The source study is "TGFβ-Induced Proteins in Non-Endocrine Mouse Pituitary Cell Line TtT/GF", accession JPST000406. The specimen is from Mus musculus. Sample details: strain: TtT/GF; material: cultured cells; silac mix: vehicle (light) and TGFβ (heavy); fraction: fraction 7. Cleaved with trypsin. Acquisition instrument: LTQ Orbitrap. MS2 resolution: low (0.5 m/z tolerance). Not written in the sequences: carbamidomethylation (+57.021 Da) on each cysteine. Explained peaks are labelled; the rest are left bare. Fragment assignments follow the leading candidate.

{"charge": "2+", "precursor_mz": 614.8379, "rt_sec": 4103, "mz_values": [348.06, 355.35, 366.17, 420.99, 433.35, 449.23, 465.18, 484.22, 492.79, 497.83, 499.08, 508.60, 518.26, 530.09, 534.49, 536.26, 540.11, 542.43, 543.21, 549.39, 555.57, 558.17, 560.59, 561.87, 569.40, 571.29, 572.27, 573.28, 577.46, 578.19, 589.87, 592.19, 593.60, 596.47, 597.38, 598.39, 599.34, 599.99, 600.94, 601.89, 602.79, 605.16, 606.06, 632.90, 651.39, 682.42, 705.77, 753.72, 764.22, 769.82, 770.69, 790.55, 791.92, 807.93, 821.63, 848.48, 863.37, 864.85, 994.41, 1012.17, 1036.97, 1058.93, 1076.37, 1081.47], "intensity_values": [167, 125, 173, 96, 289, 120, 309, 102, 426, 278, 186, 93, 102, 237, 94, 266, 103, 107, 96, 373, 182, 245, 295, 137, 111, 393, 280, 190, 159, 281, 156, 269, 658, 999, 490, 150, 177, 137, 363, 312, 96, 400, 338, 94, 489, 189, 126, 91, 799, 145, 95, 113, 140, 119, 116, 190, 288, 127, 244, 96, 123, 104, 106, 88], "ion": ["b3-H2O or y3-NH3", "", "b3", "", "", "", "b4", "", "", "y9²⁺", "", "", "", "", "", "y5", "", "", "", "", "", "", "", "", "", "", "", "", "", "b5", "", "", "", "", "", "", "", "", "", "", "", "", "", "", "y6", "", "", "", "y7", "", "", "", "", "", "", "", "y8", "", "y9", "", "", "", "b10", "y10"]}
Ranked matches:
1. FSMVIDNGIVK(+6.02) - firm, 99%
Modifications: a heavy SILAC label on K11; Elemental formula: C49[13C]6H91N13O16S; Precursor error: -1.3 ppm; Matched intensity: 24%; Protein: Peroxiredoxin-5, mitochondrial (Prdx5, P99029); Taxon: Mus musculus; Precursor neutral mass: 1227.661 Da; Order not shown by the fragments: N7-V10